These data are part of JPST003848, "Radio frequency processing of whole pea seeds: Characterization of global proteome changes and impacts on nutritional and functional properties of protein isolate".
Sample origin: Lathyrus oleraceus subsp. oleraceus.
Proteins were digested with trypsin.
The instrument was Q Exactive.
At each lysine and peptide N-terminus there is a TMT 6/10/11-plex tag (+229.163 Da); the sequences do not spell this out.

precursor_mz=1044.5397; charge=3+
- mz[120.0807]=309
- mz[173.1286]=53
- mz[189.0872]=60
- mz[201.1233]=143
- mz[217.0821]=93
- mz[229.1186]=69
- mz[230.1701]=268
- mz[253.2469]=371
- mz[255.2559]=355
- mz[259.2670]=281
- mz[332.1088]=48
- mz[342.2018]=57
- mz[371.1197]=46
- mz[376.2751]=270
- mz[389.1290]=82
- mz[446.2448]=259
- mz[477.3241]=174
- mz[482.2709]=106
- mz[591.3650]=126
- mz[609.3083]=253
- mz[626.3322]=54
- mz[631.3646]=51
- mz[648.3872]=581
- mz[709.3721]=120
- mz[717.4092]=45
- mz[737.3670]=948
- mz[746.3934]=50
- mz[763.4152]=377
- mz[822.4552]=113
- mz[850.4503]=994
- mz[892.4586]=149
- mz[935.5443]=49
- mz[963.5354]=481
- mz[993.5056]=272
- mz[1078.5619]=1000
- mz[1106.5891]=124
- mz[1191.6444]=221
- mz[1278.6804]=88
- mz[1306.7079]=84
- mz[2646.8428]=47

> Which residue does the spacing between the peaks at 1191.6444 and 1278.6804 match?
Taking the difference yields 87.0360, in agreement with serine (S), residue mass 87.0320.

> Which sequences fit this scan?
TDYQLIDISEDGFVSLLTEN[Deamidated]GNTK
Probability: 0.99

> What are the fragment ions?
{"imm. F": 120.0807, "int(IS-28)": 173.1286, "int(SE-28)": 189.0872, "int(IS)": 201.1233, "int(SE)": 217.0821, "int(ID)": 229.1186, "intact tag": 230.1701, "int(SED)": 332.1088, "int(LID)": 342.2018, "y1": 376.2751, "int(SEDG)": 389.1290, "b2": 446.2448, "y2": 477.3241, "y3": 591.3650, "b3": 609.3083, "y4-17": 631.3646, "y4": 648.3872, "a4": 709.3721, "b4": 737.3670, "y5-17": 746.3934, "y5": 763.4152, "a5": 822.4552, "b5": 850.4503, "y6": 892.4586, "a6": 935.5443, "b6": 963.5354, "y7": 993.5056, "b7": 1078.5619, "y8": 1106.5891, "b8": 1191.6444, "b9": 1278.6804, "y10": 1306.7079}

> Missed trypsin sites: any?
Zero.